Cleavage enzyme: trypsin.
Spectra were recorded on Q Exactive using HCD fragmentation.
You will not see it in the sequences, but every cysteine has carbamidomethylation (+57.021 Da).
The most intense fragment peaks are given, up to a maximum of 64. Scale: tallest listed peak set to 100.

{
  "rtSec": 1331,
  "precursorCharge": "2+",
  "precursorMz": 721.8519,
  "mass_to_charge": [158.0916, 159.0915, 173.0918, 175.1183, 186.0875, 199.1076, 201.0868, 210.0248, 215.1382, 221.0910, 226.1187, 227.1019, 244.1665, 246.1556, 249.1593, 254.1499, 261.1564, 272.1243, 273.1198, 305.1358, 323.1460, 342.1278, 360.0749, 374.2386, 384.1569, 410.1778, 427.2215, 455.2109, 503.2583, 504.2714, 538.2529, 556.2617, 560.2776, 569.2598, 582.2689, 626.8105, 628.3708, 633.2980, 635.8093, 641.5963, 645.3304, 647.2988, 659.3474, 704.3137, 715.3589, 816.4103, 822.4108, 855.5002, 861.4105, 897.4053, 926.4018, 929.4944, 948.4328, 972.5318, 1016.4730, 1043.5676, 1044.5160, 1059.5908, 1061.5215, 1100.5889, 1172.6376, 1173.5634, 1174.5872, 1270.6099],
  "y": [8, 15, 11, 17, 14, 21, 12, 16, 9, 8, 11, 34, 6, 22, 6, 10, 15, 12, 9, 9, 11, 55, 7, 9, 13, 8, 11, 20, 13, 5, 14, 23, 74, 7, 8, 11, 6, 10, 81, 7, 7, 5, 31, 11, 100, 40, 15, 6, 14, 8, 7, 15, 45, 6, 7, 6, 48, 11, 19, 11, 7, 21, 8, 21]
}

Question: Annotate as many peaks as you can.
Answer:
261.1564  y(2)+ +NK
715.3589  y(6)+
816.4103  y(7)+ +T
929.4944  y(8)+ +L
1044.5160  y(9)+ +D
1173.5634  y(10)+ +E
1270.6099  y(11)+ +P
635.8093  y(11)++
173.0918  b(2)+ +TA
626.8105  y(11)-H2O++
342.1278  PED internal
427.2215  DLTP internal
455.2109  PEDL internal
556.2617  PEDLT internal
569.2598  PEEVN internal

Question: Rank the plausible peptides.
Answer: TAPEDLTPEEVNK
Probability correct: 99%

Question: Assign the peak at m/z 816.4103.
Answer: The ion y(7)+ accounts for m/z 816.4103: the last 7 residues (TPEEVNK), charge 1+.